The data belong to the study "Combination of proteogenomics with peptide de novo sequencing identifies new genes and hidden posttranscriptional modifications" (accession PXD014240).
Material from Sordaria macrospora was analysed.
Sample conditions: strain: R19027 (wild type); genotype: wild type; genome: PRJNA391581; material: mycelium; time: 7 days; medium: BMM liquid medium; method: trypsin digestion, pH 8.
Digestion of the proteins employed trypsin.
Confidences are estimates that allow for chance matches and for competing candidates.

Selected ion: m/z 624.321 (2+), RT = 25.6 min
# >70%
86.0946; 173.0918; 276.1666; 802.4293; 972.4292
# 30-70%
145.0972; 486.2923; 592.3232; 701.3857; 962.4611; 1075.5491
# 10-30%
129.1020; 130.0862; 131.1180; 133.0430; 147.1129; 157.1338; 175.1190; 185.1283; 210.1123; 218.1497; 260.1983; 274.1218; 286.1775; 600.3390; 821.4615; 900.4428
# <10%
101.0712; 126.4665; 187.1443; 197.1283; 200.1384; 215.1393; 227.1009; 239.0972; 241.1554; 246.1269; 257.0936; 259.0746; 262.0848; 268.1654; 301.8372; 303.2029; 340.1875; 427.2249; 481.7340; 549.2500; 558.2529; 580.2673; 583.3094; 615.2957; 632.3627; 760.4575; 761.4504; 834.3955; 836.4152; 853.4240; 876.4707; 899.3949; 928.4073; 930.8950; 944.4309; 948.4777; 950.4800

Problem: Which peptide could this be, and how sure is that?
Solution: TALC[Carbamidomethyl]TTNPELK
Match confidence: very strong

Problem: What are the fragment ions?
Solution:
* 86.0946 = L/I immonium
* 129.1020 = y1-H2O
* 130.0862 = y1-NH3
* 133.0430 = C(cam) immonium
* 145.0972 = a2
* 147.1129 = y1
* 157.1338 = int(AL-CO)
* 173.0918 = b2
* 185.1283 = int(AL)
* 227.1009 = int(PE)
* 246.1269 = int(LC[Carbamidomethyl]-CO)
* 260.1983 = y2
* 262.0848 = int(C[Carbamidomethyl]T)
* 268.1654 = b3-H2O
* 274.1218 = int(LC[Carbamidomethyl])
* 286.1775 = b3
* 340.1875 = int(PEL)
* 481.7340 = y8++
* 486.2923 = y4
* 583.3094 = y5-NH3
* 600.3390 = y5
* 701.3857 = y6
* 802.4293 = y7
* 962.4611 = y8
* 1075.5491 = y9

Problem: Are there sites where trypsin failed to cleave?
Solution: No site was missed.

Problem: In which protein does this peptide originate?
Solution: Exocyst complex component Sec8 (SMACR_04404, A0A8S8ZPU4), residues 181 to 191.

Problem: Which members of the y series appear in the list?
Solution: y1, y2, y4, y5, y6, y7, y8 and y9.

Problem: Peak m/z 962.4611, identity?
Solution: Identity of m/z 962.4611: y8 - the last 8 residues (CTTNPELK), charge 1+.